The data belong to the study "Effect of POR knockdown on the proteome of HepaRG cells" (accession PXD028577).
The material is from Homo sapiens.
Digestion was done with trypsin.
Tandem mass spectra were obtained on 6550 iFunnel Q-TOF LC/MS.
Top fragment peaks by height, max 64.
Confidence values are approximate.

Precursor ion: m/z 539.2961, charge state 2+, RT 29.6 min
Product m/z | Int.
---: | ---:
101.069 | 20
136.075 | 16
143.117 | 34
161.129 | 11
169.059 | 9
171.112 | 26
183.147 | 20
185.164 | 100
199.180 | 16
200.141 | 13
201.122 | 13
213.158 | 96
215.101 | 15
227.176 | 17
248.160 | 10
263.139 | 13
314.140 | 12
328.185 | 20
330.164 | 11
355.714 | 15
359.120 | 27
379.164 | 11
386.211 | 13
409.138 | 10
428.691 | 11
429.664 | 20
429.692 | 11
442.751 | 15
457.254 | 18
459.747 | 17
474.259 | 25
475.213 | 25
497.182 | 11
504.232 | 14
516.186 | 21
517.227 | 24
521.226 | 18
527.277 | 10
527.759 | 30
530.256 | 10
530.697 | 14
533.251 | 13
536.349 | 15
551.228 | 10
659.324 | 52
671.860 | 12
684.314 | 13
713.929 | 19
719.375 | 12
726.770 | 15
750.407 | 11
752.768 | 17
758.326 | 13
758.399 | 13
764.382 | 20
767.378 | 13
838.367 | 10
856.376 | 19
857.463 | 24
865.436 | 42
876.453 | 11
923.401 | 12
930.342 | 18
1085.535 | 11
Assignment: LVDYLEGIR (prob. 90%)
Molecular formula: C49H80N12O15
Calculated mass: 1076.5866 Da
Error: -8.3 ppm
Bonds covered: 3 of 8
Source protein: Cytochrome c oxidase assembly factor 7 (COA7, Q96BR5)
Protein positions: 40-48
Peak identities:
136.075 → immonium Y
185.164 → a2
213.158 → b2
328.185 → b3
474.259 → y4
750.407 → y6
865.436 → y7